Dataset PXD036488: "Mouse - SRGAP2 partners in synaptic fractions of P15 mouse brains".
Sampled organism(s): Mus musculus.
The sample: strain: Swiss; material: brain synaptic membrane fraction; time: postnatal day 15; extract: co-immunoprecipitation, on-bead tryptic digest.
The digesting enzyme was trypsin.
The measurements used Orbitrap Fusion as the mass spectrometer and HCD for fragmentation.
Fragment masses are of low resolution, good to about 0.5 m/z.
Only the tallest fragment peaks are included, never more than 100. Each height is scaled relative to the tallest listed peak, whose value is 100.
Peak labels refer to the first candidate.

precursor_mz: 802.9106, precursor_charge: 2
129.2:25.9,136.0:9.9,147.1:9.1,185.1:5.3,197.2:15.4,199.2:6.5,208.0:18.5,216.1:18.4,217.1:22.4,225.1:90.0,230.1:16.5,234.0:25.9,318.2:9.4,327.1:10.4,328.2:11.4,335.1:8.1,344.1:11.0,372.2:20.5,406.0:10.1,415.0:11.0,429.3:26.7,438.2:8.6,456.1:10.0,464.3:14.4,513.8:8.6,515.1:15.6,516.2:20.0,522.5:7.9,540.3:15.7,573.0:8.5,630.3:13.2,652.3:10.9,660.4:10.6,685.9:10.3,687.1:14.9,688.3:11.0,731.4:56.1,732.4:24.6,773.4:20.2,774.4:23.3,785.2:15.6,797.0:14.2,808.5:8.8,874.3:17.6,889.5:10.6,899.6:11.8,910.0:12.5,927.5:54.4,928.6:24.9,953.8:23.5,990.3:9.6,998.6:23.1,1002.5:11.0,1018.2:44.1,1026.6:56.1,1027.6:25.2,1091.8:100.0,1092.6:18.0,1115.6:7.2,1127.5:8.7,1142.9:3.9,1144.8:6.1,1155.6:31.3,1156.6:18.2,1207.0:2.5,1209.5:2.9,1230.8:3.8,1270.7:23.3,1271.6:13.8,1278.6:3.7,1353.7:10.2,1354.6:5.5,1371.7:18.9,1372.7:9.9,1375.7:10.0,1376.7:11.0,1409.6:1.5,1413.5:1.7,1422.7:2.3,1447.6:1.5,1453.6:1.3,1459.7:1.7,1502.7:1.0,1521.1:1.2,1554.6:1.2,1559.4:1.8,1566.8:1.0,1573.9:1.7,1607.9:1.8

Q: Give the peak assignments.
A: 234.0 y2, 335.1 y3, 874.3 y8, 456.1 b4, 630.3 b6, 731.4 b7, 927.5 b9, 464.3 b9^2+, 1026.6 b10, 513.8 b10^2+, 1155.6 b11, 1270.7 b12, 1371.7 b13, 216.1 y2-H2O, 217.1 y2-NH3, 318.2 y3-NH3, 438.2 b4-H2O, 1353.7 b13-H2O, 998.6 a10, 732.4 b7 isotope, 928.6 b9 isotope, 1027.6 b10 isotope, 1156.6 b11 isotope, 1271.6 b12 isotope, 1372.7 b13 isotope

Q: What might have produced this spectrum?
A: VRISSSTPVVEDTQS
Certainty: 99%

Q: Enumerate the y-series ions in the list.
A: y2, y3 and y8.

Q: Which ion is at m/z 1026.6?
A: m/z 1026.6 is b10: the first 10 residues (VRISSSTPVV), charge 1+.

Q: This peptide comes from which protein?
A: Formin-like protein 2 (Fmnl2, A2APV2), residues 1072 to 1086.

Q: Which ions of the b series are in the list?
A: b4, b6, b7, b9, b10, b11, b12 and b13.